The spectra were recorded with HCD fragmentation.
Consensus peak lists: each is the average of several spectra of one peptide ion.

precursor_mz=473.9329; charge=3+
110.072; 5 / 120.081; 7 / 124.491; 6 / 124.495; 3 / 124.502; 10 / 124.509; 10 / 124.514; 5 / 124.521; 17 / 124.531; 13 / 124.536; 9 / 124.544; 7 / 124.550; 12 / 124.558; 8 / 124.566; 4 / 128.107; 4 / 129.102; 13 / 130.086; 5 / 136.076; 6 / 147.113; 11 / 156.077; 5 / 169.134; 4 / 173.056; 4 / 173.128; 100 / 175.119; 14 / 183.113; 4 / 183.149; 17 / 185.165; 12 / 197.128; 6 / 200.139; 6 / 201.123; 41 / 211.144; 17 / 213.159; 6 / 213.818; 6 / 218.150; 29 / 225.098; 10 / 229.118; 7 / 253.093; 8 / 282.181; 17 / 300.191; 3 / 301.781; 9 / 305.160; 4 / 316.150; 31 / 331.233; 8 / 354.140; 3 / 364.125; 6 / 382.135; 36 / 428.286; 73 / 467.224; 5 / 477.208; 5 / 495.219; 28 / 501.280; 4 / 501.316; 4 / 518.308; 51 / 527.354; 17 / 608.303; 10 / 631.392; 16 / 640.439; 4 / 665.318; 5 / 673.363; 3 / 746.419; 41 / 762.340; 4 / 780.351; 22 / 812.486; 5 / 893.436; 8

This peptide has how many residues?
13 residues.

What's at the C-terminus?
K = lysine.

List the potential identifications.
1. N[+0.9840]HEIIGDIVPLAK (0.99)

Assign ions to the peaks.
147.11: y1 +K, 218.15: y2 +A, 331.23: y3 +L, 428.29: y4 +P, 527.35: y5 +V, 640.44: y6 +I, 812.49: y8 +GD, 253.09: b2 +N[+0.9840]H, 382.14: b3 +E, 495.22: b4 +I, 608.30: b5 +I, 665.32: b6 +G, 780.35: b7 +D, 893.44: b8 +I, 129.10: y1-H2O, 130.09: y1-NH3, 200.14: y2-H2O, 201.12: y2-NH3, 364.13: b3-H2O, 477.21: b4-H2O, 762.34: b7-H2O, 225.10: a2, 354.14: a3, 467.22: a4, 282.18: int(PLA), 110.07: Imm-H

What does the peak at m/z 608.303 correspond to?
The signal at m/z 608.303 is annotated b5: the first 5 residues (NHEII), charge 1+.